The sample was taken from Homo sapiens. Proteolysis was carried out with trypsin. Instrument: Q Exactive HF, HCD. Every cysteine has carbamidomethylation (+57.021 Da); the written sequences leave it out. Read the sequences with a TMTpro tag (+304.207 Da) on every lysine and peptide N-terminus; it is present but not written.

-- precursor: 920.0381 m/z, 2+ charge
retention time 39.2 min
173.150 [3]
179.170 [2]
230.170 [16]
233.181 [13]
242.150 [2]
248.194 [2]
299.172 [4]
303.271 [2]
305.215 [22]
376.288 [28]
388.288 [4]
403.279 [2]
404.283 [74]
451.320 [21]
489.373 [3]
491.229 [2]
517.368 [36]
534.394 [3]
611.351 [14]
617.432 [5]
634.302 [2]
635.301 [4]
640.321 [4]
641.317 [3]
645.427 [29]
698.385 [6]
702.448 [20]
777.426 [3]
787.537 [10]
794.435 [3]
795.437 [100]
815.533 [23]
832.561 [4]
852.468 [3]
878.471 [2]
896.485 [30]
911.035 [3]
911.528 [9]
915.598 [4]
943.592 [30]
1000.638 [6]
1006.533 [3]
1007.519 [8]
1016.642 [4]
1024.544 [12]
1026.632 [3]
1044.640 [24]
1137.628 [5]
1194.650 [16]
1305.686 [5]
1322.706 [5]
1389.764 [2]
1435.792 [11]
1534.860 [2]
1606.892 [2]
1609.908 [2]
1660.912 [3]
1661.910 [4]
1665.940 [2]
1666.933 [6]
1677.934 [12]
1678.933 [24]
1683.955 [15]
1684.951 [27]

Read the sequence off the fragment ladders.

Precursor m/z 920.0381 at 2+ works out to 1838.062 Da neutral mass.

y series, C-terminal end first, starting from the mass of water plus a proton (19.018):
y1 451.320: +432.302 = K(+304.21)
y2 611.351: +160.031 = C(+57.02)
y3 698.385: +87.034 = S
y4 795.437: +97.052 = P
y5 896.485: +101.048 = T
y6 1024.544: +128.059 = Q
y7 1137.628: +113.084 = L/I
y8 1194.650: +57.022 = G
y9 1322.706: +128.056 = Q
y10 1435.792: +113.086 = L/I
Whole peptide (MH+) minus the last y ion: 403.28 = V with the terminal +304.21

b ladder from the N-terminus, baseline proton = 1.007:
b1 404.283: +403.276 = V with the terminal +304.21
b2 517.368: +113.085 = L/I
b3 645.427: +128.059 = Q
b4 702.448: +57.021 = G
b5 815.533: +113.085 = L/I
b6 943.592: +128.059 = Q
b7 1044.640: +101.048 = T

The assignment is VLQGLQTPSCK, and calculation gives its mass as 1838.058 Da. Caveat: nothing in these steps tells L from I.

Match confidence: very strong
Peak assignments: 795.437 (y4); 404.283 (b1); 517.368 (b2); 896.485 (y5); 943.592 (b6); 645.427 (b3); 376.288 (a1); 1044.640 (b7); 815.533 (b5); 305.215 (intact tag); 451.320 (y1); 702.448 (b4); 1194.650 (y8); 611.351 (y2); 1024.544 (y6); 1435.792 (y10); 787.537 (a5); 911.528 (parent-NH3^2); 1007.519 (y6-NH3); 698.385 (y3); 1137.628 (y7); 1322.706 (y9); 617.432 (a3); 1305.686 (y9-NH3); 915.598 (a6); 1016.642 (a7); 299.172 (internal LQG); 1026.632 (b7-H2O); 489.373 (a2); 911.035 (parent-H2O^2); 777.426 (y4-H2O); 1006.533 (y6-H2O); 878.471 (y5-H2O); 242.150 (internal LQ)